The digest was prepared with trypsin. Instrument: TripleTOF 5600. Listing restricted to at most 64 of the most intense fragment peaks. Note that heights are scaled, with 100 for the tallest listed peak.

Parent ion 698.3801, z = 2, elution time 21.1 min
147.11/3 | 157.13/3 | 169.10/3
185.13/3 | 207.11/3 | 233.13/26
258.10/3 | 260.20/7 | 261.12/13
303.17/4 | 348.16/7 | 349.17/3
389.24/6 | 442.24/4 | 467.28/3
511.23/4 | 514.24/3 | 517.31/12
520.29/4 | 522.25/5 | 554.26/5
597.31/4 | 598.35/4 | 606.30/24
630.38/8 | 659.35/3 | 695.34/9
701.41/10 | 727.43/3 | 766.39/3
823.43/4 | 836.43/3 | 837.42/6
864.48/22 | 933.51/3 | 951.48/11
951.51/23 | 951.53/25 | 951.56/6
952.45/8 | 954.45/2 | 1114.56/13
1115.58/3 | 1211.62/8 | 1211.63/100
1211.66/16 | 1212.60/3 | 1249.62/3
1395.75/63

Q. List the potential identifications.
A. LAPYSYALGAEIK
Conf.: 0.99

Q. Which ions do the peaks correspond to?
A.
147.11 y1
157.13 a2
185.13 b2
233.13 internal PY-CO
260.20 y2
261.12 internal PY
348.16 internal PYS
389.24 y3
517.31 y5
597.31 y11-H2O^2
630.38 y6
695.34 b6
701.41 y7
864.48 y8
933.51 y9-H2O
951.51 y9
1114.56 y10
1211.63 y11
1249.62 b12
1395.75 parent

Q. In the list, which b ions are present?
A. b2, b6 and b12.